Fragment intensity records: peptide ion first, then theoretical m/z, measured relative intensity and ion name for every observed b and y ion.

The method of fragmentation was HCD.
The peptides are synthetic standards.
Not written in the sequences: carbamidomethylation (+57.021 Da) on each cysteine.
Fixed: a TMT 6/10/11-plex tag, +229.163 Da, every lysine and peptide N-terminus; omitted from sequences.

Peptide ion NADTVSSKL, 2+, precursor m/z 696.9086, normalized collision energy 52
132.102	10	y1
344.213	659	b1
415.250	220	b2
432.274	50	y6^2+
489.360	60	y2
530.277	999	b3
576.392	50	y3
631.325	230	b4
663.424	50	y4
730.393	50	b5
817.425	20	b6

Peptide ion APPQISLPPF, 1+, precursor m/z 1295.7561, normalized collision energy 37
263.139	440	y2
301.207	639	b1
360.192	549	y3
398.260	280	b2
473.276	10	y4
623.371	629	b4
736.456	460	b5
823.488	999	b6
936.572	190	b7
995.556	40	y9
1033.624	10	b8

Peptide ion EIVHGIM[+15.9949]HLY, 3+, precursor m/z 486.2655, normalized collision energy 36
182.081	120	y1
295.165	90	y2
354.716	400	b4^2+
359.213	360	b1
383.226	999	b5^2+
432.224	60	y3
439.768	400	b6^2+
472.297	769	b2
513.286	599	b7^2+
571.365	879	b3
579.260	10	y4
581.816	50	b8^2+
708.424	120	b4
749.365	20	y6
765.446	150	b5
878.530	140	b6
1025.565	60	b7

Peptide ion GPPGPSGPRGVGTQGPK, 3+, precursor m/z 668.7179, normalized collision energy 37
287.192	999	b1
376.276	111	y1
384.244	222	b2
473.328	444	y2
516.793	222	b9^2+
530.350	555	y3
538.319	333	b4
641.875	111	y11^2+
658.409	222	y4
722.403	222	b6
733.917	111	y13^2+
737.902	222	b14^2+
762.428	111	y14^2+
766.413	222	b15^2+
779.425	222	b7
810.955	444	y15^2+
816.478	222	y6
859.481	777	y16^2+
972.568	111	y8

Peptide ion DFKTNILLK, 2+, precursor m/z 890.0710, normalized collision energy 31
345.197	90	b1
376.276	450	y1
489.360	210	y2
492.266	30	b2
532.811	20	b5^2+
589.353	50	b6^2+
602.444	160	y3
644.442	40	y7^2+
645.895	150	b7^2+
702.437	140	b8^2+
715.528	30	y4
717.976	999	y8^2+
829.571	60	y5
849.523	120	b3
930.619	100	y6
950.571	40	b4
1064.614	90	b5
1177.698	130	b6
1287.876	30	y7
1290.782	160	b7
1403.866	190	b8
1434.945	60	y8

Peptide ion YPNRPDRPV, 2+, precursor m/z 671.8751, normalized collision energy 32
371.240	856	y3
393.234	285	b1
486.759	143	b6^2+
564.809	999	b7^2+
972.510	714	b6

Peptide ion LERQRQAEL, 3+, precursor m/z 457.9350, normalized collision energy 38
132.102	735	y1
261.145	38	y2
314.703	302	b3^2+
343.254	358	b1
378.732	94	b4^2+
450.754	339	y7^2+
456.782	999	b5^2+
472.297	377	b2
515.275	170	y8^2+
520.812	57	b6^2+
556.330	75	b7^2+
616.341	94	y5
620.852	57	b8^2+
744.400	132	y6
756.457	38	b4

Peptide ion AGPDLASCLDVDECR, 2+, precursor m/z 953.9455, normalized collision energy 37
175.119	829	y1
301.207	450	b1
335.150	549	y2
358.229	290	b2
455.282	20	b3
464.192	809	y3
570.308	999	b4
579.219	70	y4
678.288	779	y5
683.393	270	b5
754.430	270	b6
793.315	80	y6
841.462	130	b7
906.399	60	y7
1001.492	100	b8
1066.429	60	y8
1114.576	40	b9
1153.461	140	y9
1224.498	150	y10
1229.603	270	b10
1328.672	30	b11
1337.582	370	y11
1443.699	140	b12
1452.609	30	y12
1549.662	80	y13
1572.741	40	b13
1606.684	120	y14
1732.772	60	b14

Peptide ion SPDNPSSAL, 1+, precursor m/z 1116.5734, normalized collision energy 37
203.139	20	y2
290.171	10	y3
317.202	679	b1
377.203	10	y4
414.255	10	b2
474.256	110	y5
529.282	999	b3
643.325	420	b4
740.378	60	b5
800.378	30	y8
827.410	70	b6
914.442	60	b7
985.479	30	b8